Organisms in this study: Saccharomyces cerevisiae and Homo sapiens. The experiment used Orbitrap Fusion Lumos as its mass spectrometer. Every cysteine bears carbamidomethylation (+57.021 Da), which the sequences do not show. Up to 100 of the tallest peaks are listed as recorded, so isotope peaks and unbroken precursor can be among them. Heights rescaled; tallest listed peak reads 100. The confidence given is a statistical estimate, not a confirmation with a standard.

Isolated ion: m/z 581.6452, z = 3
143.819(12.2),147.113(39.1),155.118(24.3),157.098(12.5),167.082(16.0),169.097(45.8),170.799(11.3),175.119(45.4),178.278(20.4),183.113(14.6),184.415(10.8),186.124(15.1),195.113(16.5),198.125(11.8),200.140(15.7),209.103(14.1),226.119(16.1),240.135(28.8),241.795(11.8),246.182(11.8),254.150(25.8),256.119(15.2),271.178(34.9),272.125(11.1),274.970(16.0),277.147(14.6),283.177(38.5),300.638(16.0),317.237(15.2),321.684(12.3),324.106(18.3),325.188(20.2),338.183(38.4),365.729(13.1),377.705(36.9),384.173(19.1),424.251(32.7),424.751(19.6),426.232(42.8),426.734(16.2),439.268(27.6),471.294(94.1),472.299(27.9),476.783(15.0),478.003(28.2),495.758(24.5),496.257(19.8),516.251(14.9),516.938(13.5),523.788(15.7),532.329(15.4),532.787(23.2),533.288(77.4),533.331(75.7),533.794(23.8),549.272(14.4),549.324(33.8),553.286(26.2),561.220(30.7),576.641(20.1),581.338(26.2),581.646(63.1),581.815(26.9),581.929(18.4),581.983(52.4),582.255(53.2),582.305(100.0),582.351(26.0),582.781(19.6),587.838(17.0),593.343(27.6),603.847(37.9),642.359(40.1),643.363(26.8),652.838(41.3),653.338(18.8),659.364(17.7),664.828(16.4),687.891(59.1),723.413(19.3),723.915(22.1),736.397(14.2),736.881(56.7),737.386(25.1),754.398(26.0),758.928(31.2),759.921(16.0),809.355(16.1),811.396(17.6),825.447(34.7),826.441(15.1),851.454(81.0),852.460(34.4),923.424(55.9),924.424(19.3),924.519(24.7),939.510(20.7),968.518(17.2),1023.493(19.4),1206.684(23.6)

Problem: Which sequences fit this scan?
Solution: KAAPAPGKVGDVT(+79.97)PQVK (0.99)

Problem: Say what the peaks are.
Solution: 147.113 (y1), 246.182 (y2), 471.294 (y4), 923.424 (y8), 652.838 (y12²⁺), 736.881 (y14²⁺), 200.140 (b2), 271.178 (b3), 439.268 (b5), 593.343 (b7), 825.447 (y8-H3PO4), 924.519 (y9-H3PO4), 1206.684 (y12-H3PO4), 603.847 (y12-H3PO4²⁺), 687.891 (y14-H3PO4²⁺), 723.413 (y15-H3PO4²⁺), 758.928 (y16-H3PO4²⁺), 183.113 (b2-NH3), 254.150 (b3-NH3), 587.838 (b13-H3PO4²⁺), 581.646 (prec³⁺), 226.119 (int. APG), 240.135 (int. AAP), 272.125 (int. VGD), 283.177 (int. PGK), 325.188 (int. PQV), 472.299 (y4 isotope), 581.983 (prec³⁺ isotope), 653.338 (y12²⁺ isotope), 723.915 (y15-H3PO4²⁺ isotope), 737.386 (y14²⁺ isotope), 826.441 (y8-H3PO4 isotope), 924.424 (y8 isotope)

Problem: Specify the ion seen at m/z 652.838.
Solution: The ion observed at m/z 652.838 is y12²⁺. It represents the last 12 residues (PGKVGDVTPQVK), charge 2+.

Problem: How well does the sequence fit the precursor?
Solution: +0.6 ppm, based on a calculated m/z of 581.6449.

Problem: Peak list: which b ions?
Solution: b2, b3, b5 and b7.

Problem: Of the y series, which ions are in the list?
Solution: y1, y2, y4, y8, y12 and y14.